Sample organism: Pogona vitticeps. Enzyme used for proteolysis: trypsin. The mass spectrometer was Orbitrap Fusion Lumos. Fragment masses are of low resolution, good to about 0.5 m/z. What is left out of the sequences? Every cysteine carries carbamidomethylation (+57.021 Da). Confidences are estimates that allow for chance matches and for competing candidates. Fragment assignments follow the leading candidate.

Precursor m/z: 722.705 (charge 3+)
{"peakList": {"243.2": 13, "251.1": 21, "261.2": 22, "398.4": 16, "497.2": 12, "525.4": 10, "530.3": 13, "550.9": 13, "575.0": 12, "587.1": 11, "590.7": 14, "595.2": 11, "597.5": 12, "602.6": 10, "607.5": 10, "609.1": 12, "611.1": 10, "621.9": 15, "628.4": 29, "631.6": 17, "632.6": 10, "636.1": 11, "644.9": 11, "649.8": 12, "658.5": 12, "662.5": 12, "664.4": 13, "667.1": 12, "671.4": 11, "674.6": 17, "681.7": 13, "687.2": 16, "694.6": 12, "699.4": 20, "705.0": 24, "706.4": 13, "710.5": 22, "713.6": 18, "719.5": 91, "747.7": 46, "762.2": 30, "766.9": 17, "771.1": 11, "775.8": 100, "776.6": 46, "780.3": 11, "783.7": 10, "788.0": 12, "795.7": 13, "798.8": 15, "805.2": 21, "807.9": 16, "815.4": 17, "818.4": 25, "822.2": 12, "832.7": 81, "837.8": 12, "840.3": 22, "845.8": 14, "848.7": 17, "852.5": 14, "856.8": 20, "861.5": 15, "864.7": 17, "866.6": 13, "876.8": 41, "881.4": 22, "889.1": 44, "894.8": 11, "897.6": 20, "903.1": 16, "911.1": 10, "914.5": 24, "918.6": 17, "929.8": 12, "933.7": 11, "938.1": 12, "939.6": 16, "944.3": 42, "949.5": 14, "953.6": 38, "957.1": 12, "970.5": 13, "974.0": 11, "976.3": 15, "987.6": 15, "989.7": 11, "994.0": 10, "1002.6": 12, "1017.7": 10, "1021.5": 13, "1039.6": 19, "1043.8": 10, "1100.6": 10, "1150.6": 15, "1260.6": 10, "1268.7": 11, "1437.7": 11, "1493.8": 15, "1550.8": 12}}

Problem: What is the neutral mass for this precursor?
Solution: Neutral mass: 2165.093 Da; formula: (m/z − 1.00728) × 3.

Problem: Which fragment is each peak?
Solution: 261.2 (y2 +IE); 251.1 (b2 +IH); 1021.5 (b9); 1150.6 (b10 +E); 1437.7 (b13 +GDD); 719.5 (b13^2+); 1550.8 (b14 +L); 775.8 (b14^2+); 832.7 (b15^2+ +I); 889.1 (b16^2+ +L); 953.6 (b17^2+ +E)

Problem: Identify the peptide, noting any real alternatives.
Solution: {"IHVKPDMSLEGDDLILEIE": "99%"}